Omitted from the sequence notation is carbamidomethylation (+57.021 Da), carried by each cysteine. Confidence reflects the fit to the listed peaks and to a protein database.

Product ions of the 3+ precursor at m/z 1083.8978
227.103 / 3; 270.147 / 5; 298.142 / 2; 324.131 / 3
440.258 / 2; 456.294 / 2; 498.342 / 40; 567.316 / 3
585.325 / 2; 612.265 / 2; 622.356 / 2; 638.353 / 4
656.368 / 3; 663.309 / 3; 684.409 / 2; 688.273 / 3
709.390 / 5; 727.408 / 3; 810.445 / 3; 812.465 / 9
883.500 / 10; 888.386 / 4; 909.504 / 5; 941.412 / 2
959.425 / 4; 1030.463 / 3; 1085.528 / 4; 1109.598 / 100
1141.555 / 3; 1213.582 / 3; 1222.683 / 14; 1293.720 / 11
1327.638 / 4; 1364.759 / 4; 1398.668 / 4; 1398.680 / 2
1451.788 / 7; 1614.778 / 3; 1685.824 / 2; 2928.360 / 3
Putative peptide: TSVPSLAATVNQCVADALSAALPEAGAADPLLR
Match confidence: 90%
PTMs: only the fixed ones; Elemental formula: C139H233N39O48S; Calculated mass: 3248.6711 Da; Mass error: +0.1 ppm; Intensity explained: 81%; Bonds covered: 14 of 32; From protein: Arginine--tRNA ligase (argS3, A0ABY3Z4H3); Protein positions: 2-34; Protein's organism: Streptomyces rimosus
Assigned peaks:
  227.103 int(PE)
  270.147 b3-H2O
  298.142 int(PEA)
  498.342 y4
  567.316 b6-H2O
  585.325 b6
  638.353 b7-H2O
  656.368 b7
  684.409 y6
  709.390 b8-H2O
  727.408 b8
  810.445 b9-H2O
  812.465 y8
  883.500 y9
  909.504 b10-H2O
  1109.598 y11
  1222.683 y12
  1293.720 y13
  1364.759 y14
  1451.788 y15
  1614.778 b16
  1685.824 b17

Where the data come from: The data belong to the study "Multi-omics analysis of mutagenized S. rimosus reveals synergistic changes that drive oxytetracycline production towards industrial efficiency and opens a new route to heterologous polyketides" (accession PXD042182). The sample originates from Streptomyces rimosus subsp. rimosus. Peptides were generated by digestion with trypsin. Tandem mass spectra were obtained on Q Exactive HF. Fragment m/z values are singly charged equivalents where a charge could be assigned, and as recorded otherwise.